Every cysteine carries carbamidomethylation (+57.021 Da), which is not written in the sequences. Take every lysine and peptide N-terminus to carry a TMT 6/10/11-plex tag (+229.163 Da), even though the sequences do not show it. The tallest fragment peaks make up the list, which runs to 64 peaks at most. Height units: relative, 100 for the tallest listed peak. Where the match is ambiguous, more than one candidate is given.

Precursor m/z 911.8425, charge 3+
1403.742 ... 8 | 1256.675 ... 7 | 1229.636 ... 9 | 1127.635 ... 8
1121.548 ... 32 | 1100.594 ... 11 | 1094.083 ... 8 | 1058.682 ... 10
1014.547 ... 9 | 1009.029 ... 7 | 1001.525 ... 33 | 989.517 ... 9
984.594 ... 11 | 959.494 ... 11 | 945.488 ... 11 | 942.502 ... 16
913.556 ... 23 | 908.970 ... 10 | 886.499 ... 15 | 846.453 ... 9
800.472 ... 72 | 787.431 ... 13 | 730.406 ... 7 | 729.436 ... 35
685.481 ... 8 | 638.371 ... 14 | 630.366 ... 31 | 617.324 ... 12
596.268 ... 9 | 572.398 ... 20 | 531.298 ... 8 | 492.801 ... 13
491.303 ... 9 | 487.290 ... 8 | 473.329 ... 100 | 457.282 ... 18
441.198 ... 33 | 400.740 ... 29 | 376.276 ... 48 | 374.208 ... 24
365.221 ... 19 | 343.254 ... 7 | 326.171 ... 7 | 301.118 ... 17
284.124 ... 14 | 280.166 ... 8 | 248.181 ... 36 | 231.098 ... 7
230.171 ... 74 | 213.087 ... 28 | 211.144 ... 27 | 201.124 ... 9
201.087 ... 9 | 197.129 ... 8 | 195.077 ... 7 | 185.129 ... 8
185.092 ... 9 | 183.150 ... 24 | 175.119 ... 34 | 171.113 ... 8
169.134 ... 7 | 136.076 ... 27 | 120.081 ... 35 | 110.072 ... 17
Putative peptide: WSNLGVDVENNFAPLYIVPK 0.99
Calculated mass: 2732.4943 Da; Error: +4.1 ppm; Source protein: DNA topoisomerase 1 (topA, P34185); Taxon: Synechococcus elongatus; Precursor neutral mass: 2732.506 Da; Order taken from the database: W1-N3, N10-A13, P14-Y16
Ions assigned: {"y1": 376.28, "y2": 473.33, "y3": 572.40, "y4": 685.48, "y7": 1058.68, "b3": 617.32, "b4": 730.41, "b5": 787.43, "b6": 886.50, "b7": 1001.53, "b8": 1100.59, "b9": 1229.64, "internal PLY": 374.21, "internal PLYI": 487.29, "imm(F)": 120.08, "imm(Y)": 136.08, "whole tag": 230.17}
Further peaks fit a co-eluting peptide: AETVVALAETEIGLVTGENLFEINAHCKR [z=4] - y1 175.12, b3 531.30, b4 630.37, b5 729.44, b6 800.47, b7 913.56, b8 984.59, y6 1014.55, y7 1127.64, y8 1256.68, y9 1403.74

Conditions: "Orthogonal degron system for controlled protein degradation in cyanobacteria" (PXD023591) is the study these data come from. The biological material was derived from Synechococcus elongatus PCC 7942 = FACHB-805. The enzyme used for digestion was trypsin.